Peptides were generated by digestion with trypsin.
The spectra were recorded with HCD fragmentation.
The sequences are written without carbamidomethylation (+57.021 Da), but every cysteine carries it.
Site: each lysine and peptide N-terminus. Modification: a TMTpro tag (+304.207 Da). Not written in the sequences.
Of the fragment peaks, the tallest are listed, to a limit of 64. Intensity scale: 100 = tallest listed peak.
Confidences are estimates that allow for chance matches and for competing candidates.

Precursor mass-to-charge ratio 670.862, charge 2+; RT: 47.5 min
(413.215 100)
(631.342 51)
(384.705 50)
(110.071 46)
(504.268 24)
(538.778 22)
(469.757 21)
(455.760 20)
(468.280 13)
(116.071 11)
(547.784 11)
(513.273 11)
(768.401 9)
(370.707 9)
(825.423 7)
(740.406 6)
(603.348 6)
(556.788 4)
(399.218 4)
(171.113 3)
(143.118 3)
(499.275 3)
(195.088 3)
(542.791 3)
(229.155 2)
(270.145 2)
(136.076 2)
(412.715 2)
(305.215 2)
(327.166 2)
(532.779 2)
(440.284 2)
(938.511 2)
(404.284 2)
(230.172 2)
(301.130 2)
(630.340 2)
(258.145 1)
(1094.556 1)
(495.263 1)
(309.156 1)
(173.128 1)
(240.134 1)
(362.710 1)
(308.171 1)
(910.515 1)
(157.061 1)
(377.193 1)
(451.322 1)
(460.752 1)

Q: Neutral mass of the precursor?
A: 1339.709 Da, from (m/z − 1.00728) × 2.

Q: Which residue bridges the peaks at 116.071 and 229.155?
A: The gap equals 113.084 and corresponds to leucine or isoleucine (L/I), which has a residue mass of 113.084.

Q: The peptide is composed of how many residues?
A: It has 9 residues.

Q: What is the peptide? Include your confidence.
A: YYHGLSSLP
Certainty: confident, 99%

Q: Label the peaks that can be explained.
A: 110.07 -> Imm-H, 116.07 -> y1+, 136.08 -> Imm-Y, 143.12 -> internal GL-CO, 171.11 -> internal GL, 195.09 -> internal HG, 229.16 -> y2+, 240.13 -> internal GLS-H2O, 258.15 -> internal GLS, 301.13 -> internal YH, 305.22 -> whole tag, 308.17 -> internal HGL, 413.22 -> b4++, 440.28 -> a1+, 460.75 -> b5-H2O++, 468.28 -> b1+, 469.76 -> b5++, 504.27 -> b6-H2O++, 513.27 -> b6++, 547.78 -> b7-H2O++, 556.79 -> b7++, 603.35 -> a2+, 631.34 -> b2+, 740.41 -> a3+, 768.40 -> b3+, 825.42 -> b4+, 910.52 -> a5+, 938.51 -> b5+, 1094.56 -> b7-H2O+

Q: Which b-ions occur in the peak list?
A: b1, b2, b3, b4, b5, b6 and b7.

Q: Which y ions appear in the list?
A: y1 and y2.

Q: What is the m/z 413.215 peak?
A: The peak at m/z 413.215 comes from b4++, that is, the first 4 residues (YYHG), charge 2+.